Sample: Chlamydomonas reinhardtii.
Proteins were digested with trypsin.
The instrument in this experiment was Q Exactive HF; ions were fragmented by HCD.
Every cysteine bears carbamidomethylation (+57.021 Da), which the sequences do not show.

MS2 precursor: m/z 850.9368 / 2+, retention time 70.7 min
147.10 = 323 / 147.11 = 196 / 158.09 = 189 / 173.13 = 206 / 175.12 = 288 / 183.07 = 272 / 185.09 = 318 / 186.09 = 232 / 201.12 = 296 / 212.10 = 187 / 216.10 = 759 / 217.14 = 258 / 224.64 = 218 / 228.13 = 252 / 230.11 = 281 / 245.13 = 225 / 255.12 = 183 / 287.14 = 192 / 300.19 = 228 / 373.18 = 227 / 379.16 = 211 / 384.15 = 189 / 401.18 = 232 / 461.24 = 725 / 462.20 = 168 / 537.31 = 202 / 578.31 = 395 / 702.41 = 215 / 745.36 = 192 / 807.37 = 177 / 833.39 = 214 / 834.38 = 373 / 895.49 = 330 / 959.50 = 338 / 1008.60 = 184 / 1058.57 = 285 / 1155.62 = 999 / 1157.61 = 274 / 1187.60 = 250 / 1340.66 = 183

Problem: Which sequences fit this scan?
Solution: TNANLDLTISNM[+15.9949]HLK, very high, 99%

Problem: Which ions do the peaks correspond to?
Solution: 147.11 [y1]; 745.36 [y6]; 959.50 [y8]; 1187.60 [y10]; 216.10 [b2]; 287.14 [b3]; 401.18 [b4]; 895.49 [y8-64]; 384.15 [b4-17]; 373.18 [a4]; 462.20 [int ISNM[+15.9949]]